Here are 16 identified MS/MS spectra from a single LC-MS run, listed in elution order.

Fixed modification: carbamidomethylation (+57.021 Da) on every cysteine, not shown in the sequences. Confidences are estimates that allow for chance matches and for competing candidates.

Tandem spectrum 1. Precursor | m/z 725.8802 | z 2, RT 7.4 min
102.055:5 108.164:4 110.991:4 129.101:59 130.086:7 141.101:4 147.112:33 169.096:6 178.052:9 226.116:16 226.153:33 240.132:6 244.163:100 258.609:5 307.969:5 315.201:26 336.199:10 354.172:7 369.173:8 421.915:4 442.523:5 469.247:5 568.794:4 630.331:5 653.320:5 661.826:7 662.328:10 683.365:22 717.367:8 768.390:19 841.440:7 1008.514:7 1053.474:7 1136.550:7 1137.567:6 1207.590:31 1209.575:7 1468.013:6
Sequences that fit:
- KPQQQSAPAAEAPK (confidence 99%)
Assigned peaks:
* 244.163 = y2
* 129.101 = y1-H2O
* 226.153 = b2
* 147.112 = y1
* 1207.590 = b12
* 315.201 = y3
* 683.365 = y7
* 768.390 = b7
* 226.116 = internal PQ
* 336.199 = b3-H2O
* 662.328 = y13++ M+1
* 369.173 = internal PAAE
* 717.367 = parent-NH3++
* 1136.550 = b11
* 354.172 = internal PQQ
* 130.086 = y1-NH3
* 841.440 = y9
* 661.826 = y13++
* 169.096 = internal AP
* 240.132 = internal APA
* 102.055 = imm(E)
* 653.320 = y13-NH3++
* 141.101 = internal AP-CO
* 568.794 = b11++

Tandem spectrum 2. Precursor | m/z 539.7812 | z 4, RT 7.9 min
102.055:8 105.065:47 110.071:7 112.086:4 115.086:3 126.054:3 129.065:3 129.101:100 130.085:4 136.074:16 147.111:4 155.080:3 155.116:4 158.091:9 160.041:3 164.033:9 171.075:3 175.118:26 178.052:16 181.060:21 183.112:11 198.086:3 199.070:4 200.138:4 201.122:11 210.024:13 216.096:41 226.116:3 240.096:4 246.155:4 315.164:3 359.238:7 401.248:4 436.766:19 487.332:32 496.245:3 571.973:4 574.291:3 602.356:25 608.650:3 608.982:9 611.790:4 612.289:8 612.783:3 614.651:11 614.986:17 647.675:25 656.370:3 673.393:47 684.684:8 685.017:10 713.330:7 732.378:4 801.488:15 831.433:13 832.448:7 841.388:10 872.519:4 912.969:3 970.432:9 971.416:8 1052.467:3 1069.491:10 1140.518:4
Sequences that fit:
- SQVEQARAQGNDAKADKLAR (confidence 99%)
Assigned peaks:
* 673.393 = y6
* 216.096 = b2
* 487.332 = y4
* 175.118 = y1
* 602.356 = y5
* 647.675 = y18+++
* 436.766 = y8++
* 614.986 = y17+++ M+1
* 801.488 = y7
* 614.651 = y17+++
* 158.091 = y1-NH3
* 102.055 = imm(E)
* 359.238 = y3
* 112.086 = imm(R-NH3)
* 199.070 = b2-NH3
* 872.519 = y8
* 401.248 = y7++
* 246.155 = y2
* 315.164 = b3
* 912.969 = y17-NH3++
* 198.086 = b2-H2O
* 656.370 = y6-NH3

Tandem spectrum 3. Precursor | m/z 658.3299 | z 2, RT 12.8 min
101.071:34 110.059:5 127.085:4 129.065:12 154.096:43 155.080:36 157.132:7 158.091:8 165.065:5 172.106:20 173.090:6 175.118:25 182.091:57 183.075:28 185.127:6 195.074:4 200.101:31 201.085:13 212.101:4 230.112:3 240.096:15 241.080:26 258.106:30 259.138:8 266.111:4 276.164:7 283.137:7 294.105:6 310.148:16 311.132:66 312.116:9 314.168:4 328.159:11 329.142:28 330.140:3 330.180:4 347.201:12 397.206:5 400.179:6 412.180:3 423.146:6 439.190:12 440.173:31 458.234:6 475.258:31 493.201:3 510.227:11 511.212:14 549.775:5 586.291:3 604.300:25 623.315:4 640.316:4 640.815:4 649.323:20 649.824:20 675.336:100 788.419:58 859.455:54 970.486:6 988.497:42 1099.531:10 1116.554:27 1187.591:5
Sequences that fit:
- QAQEAIAEQATR (confidence 99%)
Assigned peaks:
* 675.336 = y6
* 311.132 = b3-NH3
* 788.419 = y7
* 182.091 = b2-H2O
* 859.455 = y8
* 988.497 = y9
* 155.080 = internal AT-H2O
* 101.071 = a1
* 200.101 = b2
* 440.173 = b4-NH3
* 475.258 = y4
* 258.106 = internal QE
* 329.142 = internal AQE
* 183.075 = b2-NH3
* 1116.554 = y10
* 175.118 = y1
* 604.300 = y5
* 649.824 = parent-H2O++ M+1
* 172.106 = a2
* 649.323 = parent-H2O++
* 310.148 = b3-H2O
* 240.096 = internal QE-H2O
* 511.212 = b5-NH3
* 201.085 = internal EA
* 439.190 = b4-H2O
* 347.201 = y3
* 328.159 = b3
* 510.227 = b5-H2O
* 1099.531 = y10-NH3
* 158.091 = y1-NH3
* 259.138 = y2-NH3
* 276.164 = y2
* 157.132 = internal AI-CO
* 185.127 = internal AI
* 400.179 = internal AQEA
* 458.234 = y4-NH3
* 173.090 = internal AT
* 970.486 = y9-H2O
* 1187.591 = y11
* 549.775 = y10-H2O++
* 314.168 = internal EAI
* 623.315 = b6-H2O
* 230.112 = internal QE-CO
* 586.291 = y5-H2O

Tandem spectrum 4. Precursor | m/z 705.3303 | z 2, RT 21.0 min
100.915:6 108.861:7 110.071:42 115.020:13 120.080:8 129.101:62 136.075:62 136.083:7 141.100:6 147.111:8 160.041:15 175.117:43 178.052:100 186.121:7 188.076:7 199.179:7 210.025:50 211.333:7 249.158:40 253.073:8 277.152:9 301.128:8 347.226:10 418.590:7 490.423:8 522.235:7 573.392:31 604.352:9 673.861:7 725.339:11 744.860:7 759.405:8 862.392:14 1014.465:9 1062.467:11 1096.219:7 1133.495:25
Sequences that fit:
- YIAAEHYNAAMR (confidence 90%)
Assigned peaks:
* 136.075 = imm(Y)
* 175.117 = y1
* 110.071 = imm(H)
* 249.158 = a2
* 1133.495 = y10
* 862.392 = y7
* 725.339 = y6
* 1062.467 = y9
* 277.152 = b2

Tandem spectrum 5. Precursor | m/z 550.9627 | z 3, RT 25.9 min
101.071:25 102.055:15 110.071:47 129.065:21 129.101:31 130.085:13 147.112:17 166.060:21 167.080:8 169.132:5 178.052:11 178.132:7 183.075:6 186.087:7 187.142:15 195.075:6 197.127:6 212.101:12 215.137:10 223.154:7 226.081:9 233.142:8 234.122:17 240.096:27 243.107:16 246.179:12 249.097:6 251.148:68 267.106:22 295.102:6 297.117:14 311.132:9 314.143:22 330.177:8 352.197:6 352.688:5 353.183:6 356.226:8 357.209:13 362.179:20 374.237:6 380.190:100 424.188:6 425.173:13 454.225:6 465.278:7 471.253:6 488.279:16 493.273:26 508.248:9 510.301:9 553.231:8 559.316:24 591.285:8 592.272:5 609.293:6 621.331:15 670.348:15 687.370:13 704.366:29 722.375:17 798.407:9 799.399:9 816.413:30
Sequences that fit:
- IHEIQTIEQANQVK (confidence 99%)
Assigned peaks:
* 380.190 = b3
* 251.148 = b2
* 110.071 = imm(H)
* 129.101 = y1-H2O
* 816.413 = y7
* 704.366 = b6-H2O
* 493.273 = b4
* 101.071 = imm(Q)
* 559.316 = y5
* 267.106 = internal HE
* 314.143 = internal QAN
* 362.179 = b3-H2O
* 147.112 = y1
* 722.375 = b6
* 488.279 = y4
* 243.107 = internal NQ
* 102.055 = imm(E)
* 621.331 = b5
* 187.142 = internal TI-CO
* 670.348 = y6-NH3
* 357.209 = y3-NH3
* 687.370 = y6
* 130.085 = y1-NH3
* 246.179 = y2
* 215.137 = internal TI
* 798.407 = y7-H2O
* 508.248 = internal HEIQ
* 356.226 = y3-H2O
* 223.154 = a2
* 186.087 = internal AN
* 465.278 = a4
* 249.097 = internal HE-H2O
* 471.253 = y4-NH3
* 197.127 = internal TI-H2O
* 374.237 = y3
* 353.183 = b6-NH3++
* 352.197 = a3
* 352.688 = b6-H2O++

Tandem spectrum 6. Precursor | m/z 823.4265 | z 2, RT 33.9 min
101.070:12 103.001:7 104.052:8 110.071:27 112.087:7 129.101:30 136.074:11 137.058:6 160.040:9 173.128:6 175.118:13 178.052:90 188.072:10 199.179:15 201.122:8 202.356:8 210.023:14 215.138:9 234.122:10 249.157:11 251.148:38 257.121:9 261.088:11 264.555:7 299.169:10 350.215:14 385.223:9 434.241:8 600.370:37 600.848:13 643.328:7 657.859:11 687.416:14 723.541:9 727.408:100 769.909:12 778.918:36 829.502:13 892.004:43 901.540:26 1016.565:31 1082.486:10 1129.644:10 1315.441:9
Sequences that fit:
- MEQQLDTLSPVTRK (confidence 90%)
Assigned peaks:
* 1016.565 = y9
* 129.101 = y1-H2O
* 901.540 = y8
* 687.416 = y6
* 101.070 = imm(Q)
* 261.088 = b2
* 1129.644 = y10
* 104.052 = imm(M)
* 112.087 = imm(R-NH3)

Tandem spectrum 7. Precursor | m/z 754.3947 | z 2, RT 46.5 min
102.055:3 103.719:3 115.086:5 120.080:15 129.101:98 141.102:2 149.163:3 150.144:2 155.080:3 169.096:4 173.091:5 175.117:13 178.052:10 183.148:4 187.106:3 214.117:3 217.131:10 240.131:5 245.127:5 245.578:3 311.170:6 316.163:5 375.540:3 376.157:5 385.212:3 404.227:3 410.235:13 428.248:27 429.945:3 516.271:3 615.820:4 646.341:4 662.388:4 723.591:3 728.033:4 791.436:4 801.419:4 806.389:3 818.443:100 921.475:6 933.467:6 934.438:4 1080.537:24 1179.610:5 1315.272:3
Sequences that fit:
- AEKVFDPATGAFVR (confidence 90%)
Assigned peaks:
* 818.443 = y8
* 428.248 = b4
* 1080.537 = y10
* 120.080 = imm(F)
* 175.117 = y1
* 410.235 = b4-H2O
* 933.467 = y9
* 311.170 = b3-H2O
* 173.091 = a2
* 1179.610 = y11
* 169.096 = internal PA
* 801.419 = y8-NH3
* 102.055 = imm(E)
* 404.227 = y3-NH3
* 141.102 = internal PA-CO

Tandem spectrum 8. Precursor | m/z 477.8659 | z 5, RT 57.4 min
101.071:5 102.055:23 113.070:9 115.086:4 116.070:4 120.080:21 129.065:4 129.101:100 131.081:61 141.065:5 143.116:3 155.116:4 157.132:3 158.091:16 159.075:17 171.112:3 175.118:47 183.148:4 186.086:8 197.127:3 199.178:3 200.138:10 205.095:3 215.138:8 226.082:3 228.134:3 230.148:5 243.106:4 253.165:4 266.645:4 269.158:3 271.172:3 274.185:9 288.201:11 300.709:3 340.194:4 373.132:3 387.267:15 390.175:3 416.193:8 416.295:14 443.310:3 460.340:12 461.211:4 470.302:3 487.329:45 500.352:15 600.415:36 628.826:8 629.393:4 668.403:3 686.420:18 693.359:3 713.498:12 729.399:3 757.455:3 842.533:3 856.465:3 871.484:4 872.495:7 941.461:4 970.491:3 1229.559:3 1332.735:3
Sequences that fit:
- SAGTKASELRELGNEELLAKLR (confidence 90%)
Assigned peaks:
* 131.081 = a2
* 175.118 = y1
* 487.329 = y4
* 600.415 = y5
* 102.055 = imm(E)
* 159.075 = b2
* 158.091 = y1-NH3
* 416.295 = y3
* 713.498 = y6
* 288.201 = y2
* 200.138 = y3-NH3++
* 101.071 = internal AG-CO
* 141.065 = b2-H2O
* 230.148 = internal TK
* 129.065 = internal AG
* 842.533 = y7
* 470.302 = y4-NH3
* 171.112 = internal LG
* 143.116 = internal LG-CO
* 271.172 = y2-NH3
* 373.132 = internal NEE
* 300.709 = y5++

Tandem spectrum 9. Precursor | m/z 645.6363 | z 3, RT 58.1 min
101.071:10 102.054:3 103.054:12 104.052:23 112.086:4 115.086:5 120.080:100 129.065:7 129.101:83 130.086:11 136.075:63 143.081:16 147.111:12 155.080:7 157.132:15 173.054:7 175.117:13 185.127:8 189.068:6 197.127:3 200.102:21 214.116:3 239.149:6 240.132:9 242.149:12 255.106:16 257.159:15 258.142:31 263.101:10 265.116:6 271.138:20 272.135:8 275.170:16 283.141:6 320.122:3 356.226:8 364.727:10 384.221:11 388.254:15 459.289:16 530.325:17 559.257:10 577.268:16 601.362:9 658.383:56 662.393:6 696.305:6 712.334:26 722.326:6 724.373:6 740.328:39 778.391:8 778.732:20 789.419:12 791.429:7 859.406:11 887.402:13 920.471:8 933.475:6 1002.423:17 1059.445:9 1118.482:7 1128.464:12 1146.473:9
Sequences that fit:
- DRFGTYFDGSMGAAALQK (confidence 99%)
Assigned peaks:
* 120.080 = imm(F)
* 129.101 = y1-H2O
* 136.075 = imm(Y)
* 658.383 = y7
* 740.328 = b6
* 258.142 = y2-NH3
* 712.334 = a6
* 104.052 = imm(M)
* 200.102 = internal GAA
* 271.138 = internal GAAA
* 530.325 = y5
* 1002.423 = b8
* 143.081 = internal AA
* 459.289 = y4
* 275.170 = y2
* 255.106 = b2-NH3
* 577.268 = b5
* 388.254 = y3
* 257.159 = y2-H2O
* 157.132 = internal AL-CO
* 887.402 = b7
* 1128.464 = b10-H2O
* 789.419 = y8
* 147.111 = y1
* 242.149 = internal LQ
* 384.221 = internal AALQ
* 859.406 = a7
* 130.086 = y1-NH3
* 263.101 = internal FD
* 559.257 = b5-H2O
* 101.071 = imm(Q)
* 601.362 = y6
* 1146.473 = b10
* 1059.445 = b9
* 185.127 = internal AL
* 272.135 = b2
* 173.054 = internal DG
* 1118.482 = a10
* 129.065 = internal GA
* 933.475 = y10
* 189.068 = internal MG
* 265.116 = internal TY
* 722.326 = b6-H2O
* 115.086 = internal AA-CO
* 112.086 = imm(R-NH3)
* 214.116 = internal AAA
* 320.122 = internal FDG

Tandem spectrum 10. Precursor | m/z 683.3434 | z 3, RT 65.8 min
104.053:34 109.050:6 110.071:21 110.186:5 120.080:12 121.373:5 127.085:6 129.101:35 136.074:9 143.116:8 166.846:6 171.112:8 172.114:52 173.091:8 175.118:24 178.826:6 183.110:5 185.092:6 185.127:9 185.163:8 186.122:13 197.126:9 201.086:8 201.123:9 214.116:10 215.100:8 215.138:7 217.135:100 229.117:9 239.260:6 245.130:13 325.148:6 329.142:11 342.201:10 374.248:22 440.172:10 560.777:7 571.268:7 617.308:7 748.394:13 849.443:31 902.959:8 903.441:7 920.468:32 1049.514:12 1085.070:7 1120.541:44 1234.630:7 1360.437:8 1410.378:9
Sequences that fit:
- MLENVDLIAEATGTTDRAK (confidence 90%)
Assigned peaks:
* 217.135 = a2
* 1120.541 = y11
* 129.101 = y1-H2O
* 104.053 = imm(M)
* 920.468 = y9
* 849.443 = y8
* 374.248 = y3
* 245.130 = b2
* 186.122 = internal NV-CO
* 748.394 = y7
* 1049.514 = y10
* 329.142 = internal NVD
* 342.201 = internal DLI
* 214.116 = internal NV
* 201.123 = y2-NH3
* 229.117 = internal DL
* 185.127 = internal IA
* 215.100 = internal VD
* 201.086 = internal AE
* 173.091 = internal AT
* 903.441 = y9-NH3
* 560.777 = y11++

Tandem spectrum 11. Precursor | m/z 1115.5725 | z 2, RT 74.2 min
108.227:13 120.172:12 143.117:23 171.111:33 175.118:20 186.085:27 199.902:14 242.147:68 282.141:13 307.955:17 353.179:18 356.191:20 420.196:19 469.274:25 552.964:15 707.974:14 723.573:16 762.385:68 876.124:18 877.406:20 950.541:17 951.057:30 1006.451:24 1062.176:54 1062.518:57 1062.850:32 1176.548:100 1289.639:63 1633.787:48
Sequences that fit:
- AVGQLQGSTVLGLEDTGALMNR (confidence 90%)
Assigned peaks:
* 1176.548 = y11
* 762.385 = y7
* 242.147 = internal QL
* 1289.639 = y12
* 1633.787 = y16
* 171.111 = b2
* 186.085 = internal GQ
* 469.274 = b5
* 1006.451 = y9
* 143.117 = a2
* 877.406 = y8
* 356.191 = b4
* 175.118 = y1
* 420.196 = y3

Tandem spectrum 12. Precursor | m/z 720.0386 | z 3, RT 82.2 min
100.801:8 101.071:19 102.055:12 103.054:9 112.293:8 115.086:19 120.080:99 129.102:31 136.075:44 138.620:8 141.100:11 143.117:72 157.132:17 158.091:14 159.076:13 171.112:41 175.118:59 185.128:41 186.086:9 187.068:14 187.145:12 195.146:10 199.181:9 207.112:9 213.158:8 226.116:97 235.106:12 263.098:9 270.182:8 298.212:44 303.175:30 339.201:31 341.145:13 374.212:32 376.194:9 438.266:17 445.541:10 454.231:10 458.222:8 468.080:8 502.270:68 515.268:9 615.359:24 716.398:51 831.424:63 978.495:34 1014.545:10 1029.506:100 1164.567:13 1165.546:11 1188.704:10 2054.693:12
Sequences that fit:
- GIDPQIVGLTGEFDTIQAGAR (confidence 99%)
Assigned peaks:
* 120.080 = imm(F)
* 226.116 = internal PQ
* 143.117 = a2
* 502.270 = y5
* 831.424 = y8
* 175.118 = y1
* 716.398 = y7
* 171.112 = b2
* 978.495 = y9
* 374.212 = y4
* 339.201 = internal PQI
* 303.175 = y3
* 615.359 = y6
* 101.071 = imm(Q)
* 438.266 = internal PQIV
* 158.091 = y1-NH3
* 187.068 = internal GE
* 341.145 = internal DPQ
* 1164.567 = y11
* 159.076 = internal TG
* 102.055 = imm(E)
* 458.222 = internal DTIQ
* 213.158 = internal IV
* 270.182 = internal IVG

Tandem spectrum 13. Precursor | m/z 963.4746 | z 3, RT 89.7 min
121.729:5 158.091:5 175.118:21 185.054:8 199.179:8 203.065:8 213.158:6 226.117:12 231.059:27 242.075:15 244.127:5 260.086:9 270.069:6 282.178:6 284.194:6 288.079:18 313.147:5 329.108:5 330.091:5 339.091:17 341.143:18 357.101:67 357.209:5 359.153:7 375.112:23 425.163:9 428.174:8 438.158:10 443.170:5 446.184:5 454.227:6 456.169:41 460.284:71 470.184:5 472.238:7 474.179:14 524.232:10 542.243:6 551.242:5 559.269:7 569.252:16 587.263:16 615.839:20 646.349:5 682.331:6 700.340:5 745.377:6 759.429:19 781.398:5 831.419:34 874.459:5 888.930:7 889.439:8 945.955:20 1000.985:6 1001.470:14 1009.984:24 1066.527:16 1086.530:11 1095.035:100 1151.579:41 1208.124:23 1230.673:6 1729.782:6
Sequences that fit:
- DDGSVLLGLQNDTASGDISRDLADTLAR (confidence 99%)
Assigned peaks:
* 1095.035 = y21++
* 460.284 = y4
* 357.101 = b4-H2O
* 1151.579 = y22++
* 456.169 = b5-H2O
* 831.419 = y16++
* 231.059 = b2
* 1009.984 = y19++
* 1208.124 = y23++
* 375.112 = b4
* 175.118 = y1
* 615.839 = y11++
* 945.955 = y18++
* 759.429 = y7
* 288.079 = b3
* 569.252 = b6-H2O
* 1066.527 = y20++
* 587.263 = b6
* 474.179 = b5
* 1001.470 = y19-NH3++
* 226.117 = internal GSV-H2O
* 1086.530 = y21-NH3++
* 260.086 = a3
* 889.439 = y17++ M+1
* 203.065 = a2
* 359.153 = internal DGSV
* 888.930 = y17++
* 559.269 = a6
* 284.194 = internal LLG
* 1000.985 = y19-H2O++
* 1230.673 = y11
* 270.069 = b3-H2O
* 682.331 = b7-H2O
* 213.158 = internal VL
* 745.377 = y14++
* 874.459 = y8
* 446.184 = a5
* 357.209 = internal GSVL
* 646.349 = y6
* 158.091 = y1-NH3
* 244.127 = internal GSV
* 700.340 = b7

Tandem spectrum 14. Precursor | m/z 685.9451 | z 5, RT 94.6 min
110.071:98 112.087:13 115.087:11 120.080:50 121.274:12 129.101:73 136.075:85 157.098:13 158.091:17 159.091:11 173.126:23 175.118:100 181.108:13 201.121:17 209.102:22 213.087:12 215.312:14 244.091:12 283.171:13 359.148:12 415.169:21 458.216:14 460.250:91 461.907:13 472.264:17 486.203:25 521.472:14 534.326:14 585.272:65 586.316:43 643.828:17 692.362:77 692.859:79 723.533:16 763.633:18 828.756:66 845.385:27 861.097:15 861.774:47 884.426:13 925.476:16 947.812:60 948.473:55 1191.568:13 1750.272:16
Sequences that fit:
- VGGYHAPYPPARLEEEYLPDLDRVLDAVDR (confidence 90%)
Assigned peaks:
* 175.118 = y1
* 110.071 = imm(H)
* 460.250 = y4
* 136.075 = imm(Y)
* 692.859 = y12++ M+1
* 692.362 = y12++
* 129.101 = a2
* 828.756 = y21+++
* 585.272 = b6
* 947.812 = y24+++
* 586.316 = y10++
* 845.385 = b8
* 209.102 = internal HA
* 415.169 = internal GGYH
* 643.828 = y11++
* 158.091 = y1-NH3
* 472.264 = y8++
* 861.097 = y22+++
* 461.907 = y12+++
* 181.108 = internal HA-CO
* 157.098 = b2
* 112.087 = imm(R-NH3)

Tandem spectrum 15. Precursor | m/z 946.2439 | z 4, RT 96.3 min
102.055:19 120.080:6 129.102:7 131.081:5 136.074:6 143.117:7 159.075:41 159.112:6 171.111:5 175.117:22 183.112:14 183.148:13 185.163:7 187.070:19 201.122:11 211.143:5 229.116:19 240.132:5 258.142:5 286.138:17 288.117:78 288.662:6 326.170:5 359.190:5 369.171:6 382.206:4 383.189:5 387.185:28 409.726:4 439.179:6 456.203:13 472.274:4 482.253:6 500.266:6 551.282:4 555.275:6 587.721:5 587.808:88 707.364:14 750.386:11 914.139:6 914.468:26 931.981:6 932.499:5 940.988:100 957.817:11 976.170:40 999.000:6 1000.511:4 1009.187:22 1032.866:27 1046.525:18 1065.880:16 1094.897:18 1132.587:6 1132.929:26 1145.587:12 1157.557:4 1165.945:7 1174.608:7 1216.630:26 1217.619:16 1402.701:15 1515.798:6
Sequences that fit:
- TGEVLSVAVGEGYLGRVVDPLGNPIDGLGEIETSGRR (confidence 90%)
Assigned peaks:
* 940.988 = y18++
* 587.808 = y11++
* 288.117 = b3
* 159.075 = b2
* 976.170 = y28+++
* 387.185 = b4
* 1032.866 = y30+++
* 1009.187 = y29+++
* 175.117 = y1
* 187.070 = internal GE
* 229.116 = internal EV
* 102.055 = imm(E)
* 1094.897 = y32+++
* 286.138 = internal GEV
* 1065.880 = y31+++
* 183.112 = internal LS-H2O
* 183.148 = internal PL-CO
* 201.122 = internal LS
* 750.386 = y14++
* 143.117 = internal VA-CO
* 1174.608 = y11
* 136.074 = imm(Y)
* 288.662 = y5++
* 500.266 = b5
* 1132.587 = y33+++
* 914.139 = y26+++
* 482.253 = b5-H2O
* 369.171 = b4-H2O
* 931.981 = y18-H2O++
* 359.190 = a4
* 171.111 = internal VA
* 383.189 = internal DPLG
* 131.081 = a2
* 240.132 = internal SVA-H2O
* 258.142 = internal SVA
* 326.170 = internal DPL
* 211.143 = internal PL
* 472.274 = a5
* 409.726 = y7++
* 382.206 = internal PLGN

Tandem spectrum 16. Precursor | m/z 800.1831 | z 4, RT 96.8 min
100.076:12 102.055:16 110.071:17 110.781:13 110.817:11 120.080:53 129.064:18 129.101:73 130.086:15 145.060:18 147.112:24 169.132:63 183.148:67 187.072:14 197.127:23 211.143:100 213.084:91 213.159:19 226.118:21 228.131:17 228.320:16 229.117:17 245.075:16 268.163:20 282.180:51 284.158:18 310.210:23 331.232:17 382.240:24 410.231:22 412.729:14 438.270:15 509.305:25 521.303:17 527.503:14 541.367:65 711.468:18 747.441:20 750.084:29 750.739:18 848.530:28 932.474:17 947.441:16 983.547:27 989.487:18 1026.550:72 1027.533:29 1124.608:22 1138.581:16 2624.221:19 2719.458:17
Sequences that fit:
- AGAPLVAGTPDPVSGADEVVAFAKEHGLPIAIK (confidence 90%)
Assigned peaks:
* 129.101 = y1-H2O
* 1026.550 = y20++
* 541.367 = y5
* 120.080 = imm(F)
* 282.180 = internal APL
* 750.084 = y22+++
* 848.530 = y8
* 509.305 = b6
* 382.240 = a5
* 147.112 = y1
* 310.210 = internal PLV
* 410.231 = b5
* 1124.608 = y22++
* 226.118 = internal GAP
* 747.441 = y14++
* 268.163 = internal GLP
* 129.064 = b2
* 711.468 = y7
* 284.158 = internal PVS
* 110.071 = imm(H)
* 228.131 = internal VAG
* 331.232 = y3
* 932.474 = b11-H2O
* 102.055 = imm(E)
* 438.270 = internal PLVAG
* 130.086 = y1-NH3

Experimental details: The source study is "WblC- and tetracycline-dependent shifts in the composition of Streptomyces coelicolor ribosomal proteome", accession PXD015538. The sample was obtained from Streptomyces coelicolor A3(2). The study tests whether the antibiotic-responsive transcription factor WblC (WhiB7) changes the protein composition of ribosomes during tetracycline stress in Streptomyces coelicolor. 70S ribosome fractions from untreated wild type, tetracycline-treated wild type and tetracycline-treated ΔwblC cells were compared by label-free quantitative proteomics. The sample: strain: A3(2); material: 70S ribosome fraction; genotype: wild type; treatment: untreated. Proteins were digested with trypsin. Recorded with HCD fragmentation (instrument: Q Exactive).